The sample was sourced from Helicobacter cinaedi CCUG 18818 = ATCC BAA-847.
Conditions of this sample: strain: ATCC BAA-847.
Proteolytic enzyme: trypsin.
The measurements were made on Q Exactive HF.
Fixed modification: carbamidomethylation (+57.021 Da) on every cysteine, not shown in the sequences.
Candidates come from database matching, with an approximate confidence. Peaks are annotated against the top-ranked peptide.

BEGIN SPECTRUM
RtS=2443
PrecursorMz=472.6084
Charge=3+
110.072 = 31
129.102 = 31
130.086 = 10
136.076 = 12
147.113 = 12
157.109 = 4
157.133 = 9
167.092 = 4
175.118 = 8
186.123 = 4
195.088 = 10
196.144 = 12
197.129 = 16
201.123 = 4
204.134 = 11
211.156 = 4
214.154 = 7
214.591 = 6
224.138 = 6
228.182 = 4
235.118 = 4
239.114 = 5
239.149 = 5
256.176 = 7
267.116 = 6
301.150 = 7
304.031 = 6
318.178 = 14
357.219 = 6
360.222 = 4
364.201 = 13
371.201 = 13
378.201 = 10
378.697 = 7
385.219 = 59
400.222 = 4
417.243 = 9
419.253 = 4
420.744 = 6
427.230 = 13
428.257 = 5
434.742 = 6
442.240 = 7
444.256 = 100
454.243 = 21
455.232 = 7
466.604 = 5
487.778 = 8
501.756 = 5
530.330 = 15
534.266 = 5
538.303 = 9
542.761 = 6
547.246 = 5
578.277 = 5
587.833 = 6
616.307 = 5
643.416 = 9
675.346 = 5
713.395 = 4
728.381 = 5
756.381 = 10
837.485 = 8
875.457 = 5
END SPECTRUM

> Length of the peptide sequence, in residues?
Its length is 13 residues.

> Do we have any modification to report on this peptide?
No, there is none to report.

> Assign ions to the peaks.
110.072 immonium H
129.102 y_1-H2O
130.086 y_1-NH3
147.113 y_1
186.123 y_2-H2O
204.134 y_2
214.154 a_2
224.138 b_2-H2O
301.150 y_3-NH3
318.178 y_3
378.201 b_7-H2O^2+
378.697 b_7-NH3^2+
400.222 y_4-NH3
417.243 y_4
419.253 y_8^2+
434.742 b_8-H2O^2+
466.604 parent-H2O^3+
487.778 y_9^2+
530.330 y_5
538.303 y_10^2+
587.833 y_11^2+
643.416 y_6
756.381 b_7-NH3
837.485 y_8

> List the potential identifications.
QLVTHGHILVNGK (0.99)